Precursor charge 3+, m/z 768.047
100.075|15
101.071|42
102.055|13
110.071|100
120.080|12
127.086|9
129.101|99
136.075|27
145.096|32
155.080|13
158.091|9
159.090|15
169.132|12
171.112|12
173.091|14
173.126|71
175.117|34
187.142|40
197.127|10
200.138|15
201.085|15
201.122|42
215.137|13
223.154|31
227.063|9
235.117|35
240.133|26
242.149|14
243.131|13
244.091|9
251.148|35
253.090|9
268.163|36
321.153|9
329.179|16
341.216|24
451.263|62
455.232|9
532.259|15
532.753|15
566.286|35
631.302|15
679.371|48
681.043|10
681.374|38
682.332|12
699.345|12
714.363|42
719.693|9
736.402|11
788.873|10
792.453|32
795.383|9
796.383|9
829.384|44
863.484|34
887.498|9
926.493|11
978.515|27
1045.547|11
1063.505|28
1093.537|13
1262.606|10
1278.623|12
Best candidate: ATLEKDHTQGQDDALLDIYR
P(correct): 0.99
Matched intensity: 45%; Source protein: DNA-directed RNA polymerase subunit beta (rpoB, Q9L0L0); Location: 248-267; Precursor neutral mass: 2301.119 Da
Annotation:
101.07 → Q immonium
102.06 → E immonium
110.07 → H immonium
136.08 → Y immonium
145.10 → a2
155.08 → b2-18
158.09 → y1-17
173.09 → b2
175.12 → y1
268.16 → b3-18
321.15 → y2-17
451.26 → y3
532.26 → b10-18(2+)
532.75 → b10-17(2+)
566.29 → y4
631.30 → y11-17(2+)
679.37 → y5
792.45 → y6
795.38 → b7
796.38 → b7 M+1
863.48 → y7
978.52 → y8
1063.51 → b10-18
1093.54 → y9
1278.62 → y11

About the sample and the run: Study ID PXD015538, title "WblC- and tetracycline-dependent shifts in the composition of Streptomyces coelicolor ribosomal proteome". Source species: Streptomyces coelicolor A3(2). Sample conditions: strain: A3(2); material: 70S ribosome fraction; genotype: wild type; treatment: untreated. Digest: trypsin. Instrument: Q Exactive (fragmentation by HCD).